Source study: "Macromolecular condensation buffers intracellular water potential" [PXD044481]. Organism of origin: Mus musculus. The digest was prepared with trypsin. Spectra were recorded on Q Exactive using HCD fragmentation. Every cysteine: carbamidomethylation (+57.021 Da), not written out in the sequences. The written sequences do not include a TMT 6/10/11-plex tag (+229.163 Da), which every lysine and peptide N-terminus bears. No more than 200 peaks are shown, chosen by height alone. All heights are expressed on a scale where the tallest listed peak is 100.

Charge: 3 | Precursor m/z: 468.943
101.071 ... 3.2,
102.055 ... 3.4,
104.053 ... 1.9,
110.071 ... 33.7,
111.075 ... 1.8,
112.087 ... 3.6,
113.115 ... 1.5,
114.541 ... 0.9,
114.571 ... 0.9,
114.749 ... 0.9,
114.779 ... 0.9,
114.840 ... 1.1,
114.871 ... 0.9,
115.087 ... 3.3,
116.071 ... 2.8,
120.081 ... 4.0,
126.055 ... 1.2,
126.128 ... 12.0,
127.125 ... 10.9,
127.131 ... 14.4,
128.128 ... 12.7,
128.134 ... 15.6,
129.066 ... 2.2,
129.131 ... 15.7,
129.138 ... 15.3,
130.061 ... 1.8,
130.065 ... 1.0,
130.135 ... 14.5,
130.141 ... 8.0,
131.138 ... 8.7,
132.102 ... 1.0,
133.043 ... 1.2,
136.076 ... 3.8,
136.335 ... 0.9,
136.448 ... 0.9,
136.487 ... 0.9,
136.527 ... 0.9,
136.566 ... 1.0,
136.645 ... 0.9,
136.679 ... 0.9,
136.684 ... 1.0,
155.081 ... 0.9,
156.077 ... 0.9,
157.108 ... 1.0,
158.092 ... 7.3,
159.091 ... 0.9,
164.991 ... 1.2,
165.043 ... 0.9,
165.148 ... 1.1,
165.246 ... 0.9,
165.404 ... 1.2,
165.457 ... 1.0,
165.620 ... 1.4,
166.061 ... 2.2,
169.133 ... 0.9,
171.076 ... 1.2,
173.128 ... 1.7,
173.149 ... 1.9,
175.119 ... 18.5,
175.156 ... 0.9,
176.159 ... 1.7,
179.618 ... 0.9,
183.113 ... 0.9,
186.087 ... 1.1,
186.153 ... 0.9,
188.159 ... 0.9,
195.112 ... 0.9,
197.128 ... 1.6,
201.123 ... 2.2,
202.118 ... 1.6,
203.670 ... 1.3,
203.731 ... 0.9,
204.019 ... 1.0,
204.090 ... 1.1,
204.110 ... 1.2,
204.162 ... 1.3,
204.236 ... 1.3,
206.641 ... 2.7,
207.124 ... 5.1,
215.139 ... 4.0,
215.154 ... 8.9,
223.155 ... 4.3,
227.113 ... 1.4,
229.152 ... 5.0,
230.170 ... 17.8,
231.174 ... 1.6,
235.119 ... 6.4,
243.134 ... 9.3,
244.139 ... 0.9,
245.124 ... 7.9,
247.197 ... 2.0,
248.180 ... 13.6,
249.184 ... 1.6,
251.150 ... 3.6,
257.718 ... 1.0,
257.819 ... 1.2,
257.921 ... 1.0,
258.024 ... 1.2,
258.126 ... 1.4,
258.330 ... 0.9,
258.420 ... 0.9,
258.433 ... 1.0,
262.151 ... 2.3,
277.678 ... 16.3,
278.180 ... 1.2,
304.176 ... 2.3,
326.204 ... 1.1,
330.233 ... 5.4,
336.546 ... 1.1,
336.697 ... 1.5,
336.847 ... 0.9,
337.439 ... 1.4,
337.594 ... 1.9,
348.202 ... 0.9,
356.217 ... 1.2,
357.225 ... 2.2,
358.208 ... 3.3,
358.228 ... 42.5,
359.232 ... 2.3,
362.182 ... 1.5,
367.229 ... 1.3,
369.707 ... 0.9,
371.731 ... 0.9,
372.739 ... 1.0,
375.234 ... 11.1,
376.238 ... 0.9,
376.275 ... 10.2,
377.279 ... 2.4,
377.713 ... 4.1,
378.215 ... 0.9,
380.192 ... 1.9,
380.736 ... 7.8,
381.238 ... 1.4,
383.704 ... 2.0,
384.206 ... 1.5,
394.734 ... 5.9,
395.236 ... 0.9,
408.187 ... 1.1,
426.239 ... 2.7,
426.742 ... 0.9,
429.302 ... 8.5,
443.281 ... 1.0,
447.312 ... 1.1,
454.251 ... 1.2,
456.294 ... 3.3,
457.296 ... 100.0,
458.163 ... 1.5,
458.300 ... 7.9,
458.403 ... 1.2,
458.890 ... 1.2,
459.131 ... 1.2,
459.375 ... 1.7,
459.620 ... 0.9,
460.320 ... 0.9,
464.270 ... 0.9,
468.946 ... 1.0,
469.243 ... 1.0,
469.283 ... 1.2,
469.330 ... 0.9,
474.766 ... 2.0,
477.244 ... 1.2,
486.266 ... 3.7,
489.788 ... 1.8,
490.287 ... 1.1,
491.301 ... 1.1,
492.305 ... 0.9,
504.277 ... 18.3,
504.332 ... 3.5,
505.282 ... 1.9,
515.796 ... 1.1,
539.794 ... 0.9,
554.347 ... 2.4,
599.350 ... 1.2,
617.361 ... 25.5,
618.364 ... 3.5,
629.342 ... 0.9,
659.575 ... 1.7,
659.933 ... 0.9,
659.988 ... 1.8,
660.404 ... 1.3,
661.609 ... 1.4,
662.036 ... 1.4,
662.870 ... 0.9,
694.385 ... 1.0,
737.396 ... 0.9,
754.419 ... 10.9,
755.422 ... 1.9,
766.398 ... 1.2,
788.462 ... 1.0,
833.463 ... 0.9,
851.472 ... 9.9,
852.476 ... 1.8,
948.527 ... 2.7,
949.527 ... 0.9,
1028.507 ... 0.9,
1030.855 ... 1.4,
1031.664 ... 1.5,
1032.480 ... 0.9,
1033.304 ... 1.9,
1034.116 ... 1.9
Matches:
  QVPPHIELSR [0.99]
Calculated monoisotopic mass: 1403.8088 Da | Bonds covered: 9 of 9 | Species: Mus musculus | Observed mass: 1403.807 Da | Order taken from the database: none
Interpreted peaks: 101.07 -> immonium Q; 102.06 -> immonium E; 110.07 -> immonium H; 111.08 -> immonium H iso1; 112.09 -> immonium R-NH3; 126.13 -> reporter; 127.13 -> reporter; 127.13 -> reporter; 128.13 -> reporter; 128.13 -> reporter; 129.13 -> reporter; 129.14 -> reporter; 130.14 -> reporter; 130.14 -> reporter; 131.14 -> reporter; 157.11 -> y1-H2O; 158.09 -> y1-NH3; 169.13 -> VP-CO internal; 173.13 -> LS-CO internal; 175.12 -> y1; 183.11 -> LS-H2O internal; 195.11 -> PP internal; 197.13 -> VP internal; 201.12 -> LS internal; 207.12 -> PH-CO internal; 215.14 -> IE-CO internal; 223.16 -> HI-CO internal; 230.17 -> whole tag; 231.17 -> whole tag iso1; 235.12 -> PH internal; 243.13 -> IE internal; 244.14 -> y2-H2O; 245.12 -> y2-NH3; 251.15 -> HI internal; 262.15 -> y2; 330.23 -> a1; 348.20 -> PHI internal; 356.22 -> IEL internal; 357.23 -> y3-H2O; 358.21 -> y3-NH3; 358.23 -> b1; 359.23 -> b1 iso1; 362.18 -> HIE-H2O internal; 375.23 -> y3; 376.24 -> y3 iso1; 377.71 -> y6^2; 378.22 -> y6^2 iso1; 380.19 -> HIE internal; 394.73 -> b5^2; 395.24 -> b5^2 iso1; 426.24 -> y7^2; 426.74 -> y7^2 iso1; 429.30 -> a2; 457.30 -> b2; 458.30 -> b2 iso1; 468.95 -> parent^3; 469.28 -> parent^3 iso1; 474.77 -> y8^2; 477.24 -> PHIE internal; 486.27 -> y4-H2O; 504.28 -> y4; 505.28 -> y4 iso1; 515.80 -> b7^2; 554.35 -> b3; 599.35 -> y5-H2O; 617.36 -> y5; 618.36 -> y5 iso1; 737.40 -> y6-NH3; 754.42 -> y6; 755.42 -> y6 iso1; 788.46 -> b5; 833.46 -> y7-H2O; 851.47 -> y7; 852.48 -> y7 iso1; 948.53 -> y8; 949.53 -> y8 iso1